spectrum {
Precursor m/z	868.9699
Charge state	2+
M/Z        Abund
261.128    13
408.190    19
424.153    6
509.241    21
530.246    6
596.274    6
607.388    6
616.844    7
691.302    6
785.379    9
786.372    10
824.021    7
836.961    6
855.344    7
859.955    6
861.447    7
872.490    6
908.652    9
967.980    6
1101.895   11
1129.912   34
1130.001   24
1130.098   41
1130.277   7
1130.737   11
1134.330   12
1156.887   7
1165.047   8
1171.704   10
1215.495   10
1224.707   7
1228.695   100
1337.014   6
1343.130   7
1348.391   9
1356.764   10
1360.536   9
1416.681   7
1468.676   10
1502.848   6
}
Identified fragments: b2 at 261.128, b3 at 408.190, b4 at 509.241, y5 at 607.388, precursor-H2O²⁺ at 859.955, y11 at 1228.695
Best match: IM[+15.9949]FTPPDQALYLALK
Est. probability: 90%
Modifications: oxidation on M2
Elemental formula: C82H129N17O22S
Calculated mass: 1735.9219 Da
Share of listed intensity explained: 33%
Bonds covered: 4 of 14
Protein's organism: Mus musculus

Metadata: Sample species: Mus musculus. Sample conditions: treatment: proximity-dependent biotinylation of Lima1 interactors; extract: anti-biotin antibody enrichment of biotinylated peptides. The peptides come from proteins digested with trypsin. Note that the instrument was timsTOF Pro. Where isotope peaks gave a fragment's charge, it was converted to its singly charged m/z.